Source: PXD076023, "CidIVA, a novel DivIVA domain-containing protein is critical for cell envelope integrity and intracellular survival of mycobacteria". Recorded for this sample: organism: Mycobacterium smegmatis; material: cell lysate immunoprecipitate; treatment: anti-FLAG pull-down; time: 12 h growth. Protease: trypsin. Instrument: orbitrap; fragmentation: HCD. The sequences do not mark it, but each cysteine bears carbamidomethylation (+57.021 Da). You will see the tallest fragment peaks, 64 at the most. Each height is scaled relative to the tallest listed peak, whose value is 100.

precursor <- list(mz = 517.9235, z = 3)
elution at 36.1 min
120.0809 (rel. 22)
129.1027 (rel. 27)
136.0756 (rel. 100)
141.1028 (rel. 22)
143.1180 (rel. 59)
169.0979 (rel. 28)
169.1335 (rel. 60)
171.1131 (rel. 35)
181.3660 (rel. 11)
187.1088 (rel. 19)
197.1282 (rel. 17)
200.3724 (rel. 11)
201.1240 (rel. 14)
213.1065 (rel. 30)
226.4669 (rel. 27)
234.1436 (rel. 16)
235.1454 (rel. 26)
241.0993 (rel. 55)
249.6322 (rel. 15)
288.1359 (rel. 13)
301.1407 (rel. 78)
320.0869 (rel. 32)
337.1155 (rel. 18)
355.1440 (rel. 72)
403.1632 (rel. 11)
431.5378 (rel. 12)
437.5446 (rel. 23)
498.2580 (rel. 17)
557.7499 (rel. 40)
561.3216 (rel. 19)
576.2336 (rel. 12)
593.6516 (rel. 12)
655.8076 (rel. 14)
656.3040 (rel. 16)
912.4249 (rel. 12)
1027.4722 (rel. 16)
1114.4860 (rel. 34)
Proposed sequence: GLAPVSDADLDHWR
Confidence in the match: 0.90
Other contenders: -
Chemical formula: C68H102N20O22 | Calculated mass: 1550.7478 Da | Precursor error: +0.6 ppm | Explained intensity: 27% | Bonds covered: 6 of 13
Fragment matches:
120.0809 (rel. 22) (none)
129.1027 (rel. 27) (none)
136.0756 (rel. 100) (none)
141.1028 (rel. 22) (none)
143.1180 (rel. 59) (a2)
169.0979 (rel. 28) (none)
169.1335 (rel. 60) (none)
171.1131 (rel. 35) (b2)
181.3660 (rel. 11) (none)
187.1088 (rel. 19) (none)
197.1282 (rel. 17) (none)
200.3724 (rel. 11) (none)
201.1240 (rel. 14) (none)
213.1065 (rel. 30) (none)
226.4669 (rel. 27) (none)
234.1436 (rel. 16) (none)
235.1454 (rel. 26) (none)
241.0993 (rel. 55) (none)
249.6322 (rel. 15) (y3^2)
288.1359 (rel. 13) (none)
301.1407 (rel. 78) (none)
320.0869 (rel. 32) (none)
337.1155 (rel. 18) (none)
355.1440 (rel. 72) (none)
403.1632 (rel. 11) (none)
431.5378 (rel. 12) (none)
437.5446 (rel. 23) (y11^3)
498.2580 (rel. 17) (y3)
557.7499 (rel. 40) (y9^2)
561.3216 (rel. 19) (none)
576.2336 (rel. 12) (none)
593.6516 (rel. 12) (none)
655.8076 (rel. 14) (y11^2)
656.3040 (rel. 16) (y11^2 M+1)
912.4249 (rel. 12) (y7)
1027.4722 (rel. 16) (y8)
1114.4860 (rel. 34) (y9)